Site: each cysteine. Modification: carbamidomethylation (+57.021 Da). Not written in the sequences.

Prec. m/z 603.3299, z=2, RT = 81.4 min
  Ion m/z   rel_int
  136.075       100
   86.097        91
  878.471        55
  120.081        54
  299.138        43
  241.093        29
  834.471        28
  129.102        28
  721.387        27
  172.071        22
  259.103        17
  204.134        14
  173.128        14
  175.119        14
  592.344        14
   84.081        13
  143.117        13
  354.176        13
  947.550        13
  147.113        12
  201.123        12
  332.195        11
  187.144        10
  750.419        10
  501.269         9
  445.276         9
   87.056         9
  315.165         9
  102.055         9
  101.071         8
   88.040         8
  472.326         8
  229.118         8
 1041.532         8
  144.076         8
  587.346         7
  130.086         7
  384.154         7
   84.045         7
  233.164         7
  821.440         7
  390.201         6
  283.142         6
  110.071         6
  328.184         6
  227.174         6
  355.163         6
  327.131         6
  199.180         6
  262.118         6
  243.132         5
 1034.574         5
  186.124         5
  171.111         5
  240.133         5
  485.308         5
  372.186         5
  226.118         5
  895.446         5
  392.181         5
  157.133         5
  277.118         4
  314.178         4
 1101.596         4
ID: NGSLLEFLQGK, 0.99
Modified residues: none | Elemental formula: C54H88N14O17 | Precursor error: +0.0 ppm | Share of listed intensity explained: 58% | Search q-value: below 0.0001 | Neutral mass: 1204.645 Da | Residues the ladder does not order: N1-G2
Fragment assignments: 147.113 is y1; 204.134 is y2; 332.195 is y3; 445.276 is y4; 592.344 is y5; 721.387 is y6; 834.471 is y7; 947.550 is y8; 172.071 is b2; 259.103 is b3; 372.186 is b4; 129.102 is y1-H2O; 130.086 is y1-NH3; 186.124 is y2-H2O; 315.165 is y3-NH3; 241.093 is b3-H2O; 354.176 is b4-H2O; 355.163 is b4-NH3; 1041.532 is b10-H2O; 87.056 is a1; 144.076 is a2; 173.128 is internal-SL-CO; 199.180 is internal-LL-CO; 201.123 is internal-SL; 227.174 is internal-LL; 243.132 is internal-LE; 277.118 is internal-EF; 390.201 is internal-LEF; 84.045 is immonium E-H2O; 84.081 is immonium K-NH3; 86.097 is immonium L/I; 101.071 is immonium Q; 102.055 is immonium E; 120.081 is immonium F

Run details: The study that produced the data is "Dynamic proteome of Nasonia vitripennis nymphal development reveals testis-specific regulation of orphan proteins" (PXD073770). This sample is of Nasonia vitripennis origin. The sample was digested using trypsin. Tandem mass spectra were obtained on Q Exactive HF.